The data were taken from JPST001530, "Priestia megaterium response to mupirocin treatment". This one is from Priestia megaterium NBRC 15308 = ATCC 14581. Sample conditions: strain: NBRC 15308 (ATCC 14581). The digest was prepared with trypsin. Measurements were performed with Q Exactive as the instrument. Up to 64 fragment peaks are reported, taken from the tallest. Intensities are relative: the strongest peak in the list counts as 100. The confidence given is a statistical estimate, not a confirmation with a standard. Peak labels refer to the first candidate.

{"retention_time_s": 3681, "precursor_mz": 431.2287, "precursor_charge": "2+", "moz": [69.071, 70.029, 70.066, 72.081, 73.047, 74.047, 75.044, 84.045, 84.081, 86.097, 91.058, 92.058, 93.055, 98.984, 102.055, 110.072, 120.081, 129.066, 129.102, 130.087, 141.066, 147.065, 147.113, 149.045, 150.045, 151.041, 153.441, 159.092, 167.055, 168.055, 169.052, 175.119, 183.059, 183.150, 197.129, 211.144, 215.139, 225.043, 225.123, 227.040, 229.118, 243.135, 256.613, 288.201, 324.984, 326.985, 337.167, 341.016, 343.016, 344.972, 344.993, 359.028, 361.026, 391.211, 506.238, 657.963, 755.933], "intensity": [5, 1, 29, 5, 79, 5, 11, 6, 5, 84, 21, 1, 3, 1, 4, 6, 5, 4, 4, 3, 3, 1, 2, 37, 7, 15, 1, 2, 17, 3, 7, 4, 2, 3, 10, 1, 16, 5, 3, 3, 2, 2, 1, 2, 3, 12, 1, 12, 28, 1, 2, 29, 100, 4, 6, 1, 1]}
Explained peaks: 84.05 [Imm-E-H2O] | 86.10 [Imm-L/I] | 102.06 [a1] | 175.12 [y1] | 215.14 [a2] | 225.12 [b2-H2O] | 243.14 [b2] | 288.20 [y2] | 391.21 [y3] | 506.24 [y4]
What it could be:
* ELIDCLR [good]
Mods: none
Chemical formula: C36H64N10O12S
Calculated mass: 860.4426 Da
Precursor error: +0.3 ppm
Share of listed intensity explained: 21%
Backbone bonds with an ion: 5 of 6
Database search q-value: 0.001
Order taken from the database: E1-L2